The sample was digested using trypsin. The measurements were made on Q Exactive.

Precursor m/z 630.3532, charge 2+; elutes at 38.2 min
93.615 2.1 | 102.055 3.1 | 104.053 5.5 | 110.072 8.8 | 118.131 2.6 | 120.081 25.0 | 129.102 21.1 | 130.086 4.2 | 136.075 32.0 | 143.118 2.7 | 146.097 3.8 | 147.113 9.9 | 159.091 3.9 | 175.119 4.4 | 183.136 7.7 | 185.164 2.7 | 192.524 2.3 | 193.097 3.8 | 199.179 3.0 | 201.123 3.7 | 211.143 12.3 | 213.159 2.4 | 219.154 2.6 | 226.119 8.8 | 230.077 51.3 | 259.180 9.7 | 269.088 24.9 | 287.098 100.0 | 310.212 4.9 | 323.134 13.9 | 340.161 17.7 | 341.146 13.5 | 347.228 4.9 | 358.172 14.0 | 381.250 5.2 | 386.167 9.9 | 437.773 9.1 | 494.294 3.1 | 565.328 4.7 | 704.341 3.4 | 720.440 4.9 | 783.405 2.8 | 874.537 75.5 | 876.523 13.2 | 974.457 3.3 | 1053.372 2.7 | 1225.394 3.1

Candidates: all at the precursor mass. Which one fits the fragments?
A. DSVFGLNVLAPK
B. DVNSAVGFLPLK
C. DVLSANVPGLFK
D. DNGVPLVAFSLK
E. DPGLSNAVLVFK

Final answer: D, DNGVPLVAFSLK.

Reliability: 0.99
Matched peaks: {"Imm-F": 120.081, "y1-H2O": 129.102, "y1-NH3": 130.086, "y1": 147.113, "internal-LV-CO": 185.164, "internal-SL": 201.123, "internal-PL": 211.143, "internal-LV": 213.159, "b2": 230.077, "b3-H2O": 269.088, "b3": 287.098, "internal-VPL": 310.212, "y3": 347.228, "a4": 358.172, "internal-PLVA": 381.250, "b4": 386.167, "y8^2+": 437.773, "y4": 494.294, "y5": 565.328, "y8": 874.537}